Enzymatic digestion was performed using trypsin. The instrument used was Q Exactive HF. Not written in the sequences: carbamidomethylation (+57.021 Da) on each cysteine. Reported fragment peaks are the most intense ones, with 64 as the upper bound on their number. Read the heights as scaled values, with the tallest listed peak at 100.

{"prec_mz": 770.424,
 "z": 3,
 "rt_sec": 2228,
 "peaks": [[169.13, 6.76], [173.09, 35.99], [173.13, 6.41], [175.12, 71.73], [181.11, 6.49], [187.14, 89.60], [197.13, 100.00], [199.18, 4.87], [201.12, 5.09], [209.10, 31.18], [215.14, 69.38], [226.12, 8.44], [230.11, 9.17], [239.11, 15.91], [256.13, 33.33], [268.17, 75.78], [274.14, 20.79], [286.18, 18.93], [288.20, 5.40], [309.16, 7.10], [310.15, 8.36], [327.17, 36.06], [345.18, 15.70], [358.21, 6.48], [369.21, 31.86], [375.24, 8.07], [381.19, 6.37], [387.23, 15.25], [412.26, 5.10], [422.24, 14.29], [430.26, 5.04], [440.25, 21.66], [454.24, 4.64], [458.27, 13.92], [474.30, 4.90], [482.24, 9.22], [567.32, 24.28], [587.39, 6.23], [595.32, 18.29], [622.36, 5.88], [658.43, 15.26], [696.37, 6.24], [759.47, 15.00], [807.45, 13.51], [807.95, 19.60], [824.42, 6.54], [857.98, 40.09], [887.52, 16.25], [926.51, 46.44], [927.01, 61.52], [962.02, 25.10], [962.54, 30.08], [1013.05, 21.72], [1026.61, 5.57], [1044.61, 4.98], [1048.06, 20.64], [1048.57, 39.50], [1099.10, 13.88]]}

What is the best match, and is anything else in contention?
ITATAHTQIEAERQTALVSLR 0.99

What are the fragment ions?
  197.13 b2-H2O
  187.14 a2
  268.17 b3-H2O
  175.12 y1
  215.14 b2
  927.01 y16(2+) isotope
  926.51 y16(2+)
  857.98 y15(2+)
  1048.57 y19(2+) isotope
  173.09 int TA
  256.13 int TAT-H2O
  369.21 b4-H2O
  209.10 int AH
  962.02 y17(2+)
  567.32 a6
  440.25 b5-H2O
  274.14 int TAT
  1048.06 y19(2+)
  807.95 y14(2+) isotope
  286.18 b3
  595.32 b6
  887.52 y8
  239.11 int HT
  345.18 int TATA
  658.43 y6
  387.23 b4
  759.47 y7
  458.27 b5
  807.45 y14(2+)
  230.11 int TQ
  310.15 int TAH
  375.24 y3
  824.42 b8
  181.11 int AH-CO
  358.21 y3-NH3
  173.13 int SL-CO
  381.19 int ATAH
  696.37 b7
  587.39 y5
  622.36 y11(2+)
  1026.61 y9-NH3
  288.20 y2
  201.12 int SL
  430.26 a5
  474.30 y4

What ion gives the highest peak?
The signal at m/z 197.13 is annotated b2-H2O: the first 2 residues (IT), charge 1+ after loss of water.